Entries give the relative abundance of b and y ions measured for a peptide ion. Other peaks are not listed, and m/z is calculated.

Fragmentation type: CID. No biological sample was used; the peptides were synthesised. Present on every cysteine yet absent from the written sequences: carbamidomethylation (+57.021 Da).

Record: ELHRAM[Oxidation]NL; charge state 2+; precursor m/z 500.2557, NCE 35
246.145; 14 [y2]
379.192; 100 [y6++]
380.193; 14 [b3]
393.180; 14 [y3]
434.708; 64 [b7++]
435.734; 29 [y7++]
464.217; 14 [y4]
536.294; 14 [b4]
620.318; 29 [y5]
754.366; 14 [b6]
757.377; 21 [y6]

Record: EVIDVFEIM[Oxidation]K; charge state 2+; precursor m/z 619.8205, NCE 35
229.118; 11 [b2]
294.148; 4 [y2]
342.202; 3 [b3]
407.232; 9 [y3]
449.223; 2 [y7++]
457.229; 5 [b4]
505.765; 21 [y8++]
536.275; 36 [y4]
556.298; 13 [b5]
683.343; 100 [y5]
703.366; 5 [b6]
782.412; 17 [y6]
832.409; 3 [b7]
897.439; 33 [y7]
945.493; 1 [b8]
1010.523; 22 [y8]
1092.528; 3 [b9]

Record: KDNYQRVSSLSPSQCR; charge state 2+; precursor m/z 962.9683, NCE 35
647.293; 4 [y5]
649.294; 1 [b5]
731.868; 2 [b13++]
734.325; 3 [y6]
784.386; 2 [y13++]
795.897; 2 [b14++]
805.395; 3 [b6]
841.407; 100 [y14++]
847.409; 5 [y7]
875.912; 3 [b15++]
898.921; 34 [y15++]
904.464; 3 [b7]
934.441; 7 [y8]
991.496; 4 [b8]
1021.473; 7 [y9]
1120.542; 5 [y10]
1191.612; 3 [b10]
1276.643; 2 [y11]
1278.644; 2 [b11]
1750.818; 1 [b15]

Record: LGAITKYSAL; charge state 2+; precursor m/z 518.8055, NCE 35
171.113; 9 [b2]
203.139; 4 [y2]
242.150; 26 [b3]
290.171; 2 [y3]
355.234; 22 [b4]
398.234; 3 [y7++]
417.740; 1 [b8++]
433.753; 4 [y8++]
453.234; 24 [y4]
456.282; 10 [b5]
462.263; 4 [y9++]
581.329; 21 [y5]
584.377; 7 [b6]
682.377; 100 [y6]
747.440; 5 [b7]
795.461; 24 [y7]
834.472; 12 [b8]
866.498; 16 [y8]
905.509; 35 [b9]
923.520; 12 [y9]

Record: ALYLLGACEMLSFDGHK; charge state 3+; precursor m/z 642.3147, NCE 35
348.192; 9 [b3]
456.220; 2 [y4]
461.276; 13 [b4]
574.360; 24 [b5]
603.289; 2 [y5]
612.263; 3 [y10++]
631.381; 4 [b6]
676.292; 100 [y12++]
690.321; 2 [y6]
732.834; 48 [y13++]
789.376; 32 [y14++]
870.908; 97 [y15++]

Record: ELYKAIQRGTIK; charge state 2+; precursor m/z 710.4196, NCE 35
243.134; 8 [b2]
260.197; 12 [y2]
361.245; 4 [y3]
406.197; 8 [b3]
418.266; 8 [y4]
443.777; 8 [y8++]
507.825; 58 [y9++]
534.292; 8 [b4]
574.367; 25 [y5]
580.825; 25 [b10++]
589.356; 67 [y10++]
605.329; 17 [b5]
637.367; 67 [b11++]
645.898; 100 [y11++]
718.413; 4 [b6]
815.510; 50 [y7]
886.547; 96 [y8]
1002.573; 8 [b8]
1014.642; 25 [y9]
1160.642; 29 [b10]
1177.705; 8 [y10]
1273.726; 42 [b11]

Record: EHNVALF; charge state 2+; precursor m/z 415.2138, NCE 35
166.086; 57 [y1]
279.170; 18 [y2]
332.674; 7 [b6++]
350.207; 3 [y3]
480.220; 4 [b4]
551.257; 20 [b5]
664.341; 100 [b6]

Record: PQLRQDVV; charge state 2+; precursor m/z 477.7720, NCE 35
217.155; 3 [y2]
226.119; 11 [b2]
248.156; 2 [b4++]
312.185; 3 [b5++]
339.203; 3 [b3]
369.698; 100 [b6++]
419.233; 72 [b7++]
429.246; 1 [y7++]
460.240; 21 [y4]
495.304; 5 [b4]
616.341; 5 [y5]
623.362; 2 [b5]
729.425; 19 [y6]
738.389; 11 [b6]
837.458; 9 [b7]
857.484; 4 [y7]